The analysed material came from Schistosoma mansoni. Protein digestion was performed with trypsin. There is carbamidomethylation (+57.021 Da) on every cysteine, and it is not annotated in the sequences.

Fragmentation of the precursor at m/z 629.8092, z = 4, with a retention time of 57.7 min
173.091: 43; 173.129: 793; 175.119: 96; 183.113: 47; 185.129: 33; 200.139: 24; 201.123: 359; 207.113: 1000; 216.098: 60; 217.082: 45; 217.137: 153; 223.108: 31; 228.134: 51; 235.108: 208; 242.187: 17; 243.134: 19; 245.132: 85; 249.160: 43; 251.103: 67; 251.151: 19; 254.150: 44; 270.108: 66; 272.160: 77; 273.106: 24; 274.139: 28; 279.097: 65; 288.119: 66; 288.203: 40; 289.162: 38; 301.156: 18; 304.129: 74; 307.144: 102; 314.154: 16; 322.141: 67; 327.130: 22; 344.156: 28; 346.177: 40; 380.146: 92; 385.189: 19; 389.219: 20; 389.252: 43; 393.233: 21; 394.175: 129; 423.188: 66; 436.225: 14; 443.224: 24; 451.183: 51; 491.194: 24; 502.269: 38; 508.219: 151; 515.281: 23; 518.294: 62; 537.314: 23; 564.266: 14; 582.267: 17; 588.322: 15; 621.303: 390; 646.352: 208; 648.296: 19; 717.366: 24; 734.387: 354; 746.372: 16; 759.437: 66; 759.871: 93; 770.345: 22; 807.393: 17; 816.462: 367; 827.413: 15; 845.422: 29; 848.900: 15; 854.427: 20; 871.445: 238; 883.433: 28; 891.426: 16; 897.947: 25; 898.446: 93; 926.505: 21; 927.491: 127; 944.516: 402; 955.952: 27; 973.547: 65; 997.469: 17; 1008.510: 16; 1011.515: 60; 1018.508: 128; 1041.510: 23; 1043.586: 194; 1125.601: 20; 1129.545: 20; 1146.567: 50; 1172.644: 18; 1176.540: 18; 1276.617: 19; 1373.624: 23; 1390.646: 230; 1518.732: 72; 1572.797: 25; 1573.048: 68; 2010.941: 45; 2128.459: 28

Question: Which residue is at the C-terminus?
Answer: It is lysine (K).

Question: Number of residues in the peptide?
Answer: The peptide is 21 residues long.

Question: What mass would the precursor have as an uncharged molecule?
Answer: In daltons, 2515.208, from (m/z − 1.00728) × 4.

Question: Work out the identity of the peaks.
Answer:
y(2) 307.144
y(3) 394.175
y(4) 508.219
y(5) 621.303
y(6) 734.387
y(7) 871.445
y(7)++ 436.225
y(8) 1018.508
y(9) 1146.567
y(11) 1390.646
y(12) 1518.732
y(12)++ 759.871
y(14)++ 897.947
y(16) 2010.941
y(17)++ 1041.510
b(2) 235.108
b(3) 322.141
y(4)-NH3 491.194
y(6)-NH3 717.366
y(7)-NH3 854.427
y(9)-NH3 1129.545
y(11)-NH3 1373.624
y(16)-NH3++ 997.469
b(3)-H2O 304.129
b(20)-H2O++ 1176.540
a(2) 207.113
internal AT 173.091
internal SL-CO 173.129
internal SL-H2O 183.113
internal LA 185.129
internal LN-CO 200.139
internal SL 201.123
internal TD 217.082
internal YS-CO 223.108
internal LN 228.134
internal LK 242.187
internal YS 251.103
internal HL 251.151
internal SLA-H2O 254.150
internal ATD-H2O 270.108
internal SLA 272.160
internal DY 279.097
internal ATD 288.119
internal TDY 380.146
internal ATDY 451.183

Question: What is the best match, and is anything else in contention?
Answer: {"AYSLATDYLKDEQFHLLNSCK": "99%"}

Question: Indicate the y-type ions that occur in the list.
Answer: y2, y3, y4, y5, y6, y7, y8, y9, y11, y12, y14, y16 and y17.